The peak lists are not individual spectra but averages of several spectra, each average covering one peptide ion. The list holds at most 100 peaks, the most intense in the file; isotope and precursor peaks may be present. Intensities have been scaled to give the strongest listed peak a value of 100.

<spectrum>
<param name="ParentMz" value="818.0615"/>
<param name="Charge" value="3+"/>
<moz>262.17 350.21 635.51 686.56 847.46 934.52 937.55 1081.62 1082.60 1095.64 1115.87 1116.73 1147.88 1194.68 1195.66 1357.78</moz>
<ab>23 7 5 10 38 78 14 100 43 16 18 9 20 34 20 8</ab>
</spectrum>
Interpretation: GTPM(ox)RPGPVDAYLFSLIDEDDK
Conf.: 90%
Mods: oxidation on M4
Elemental formula: C108H166N26O37S
Share of listed intensity explained: 88%
Bonds covered: 7 of 21
Residues whose order the peaks leave open: G1-T2, P3-A11, L16-D20, D21-K22
Marked peaks:
262.17,y2
686.56,b13++
847.46,y7
934.52,y8
1081.62,y9
1082.60,y9 iso1
1095.64,b11
1147.88,y20++
1194.68,y10
1195.66,y10 iso1
1357.78,y11

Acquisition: The specimen is from Zea mays. Fragmentation type: HCD. Expect fragment mass errors of up to 0.5 m/z.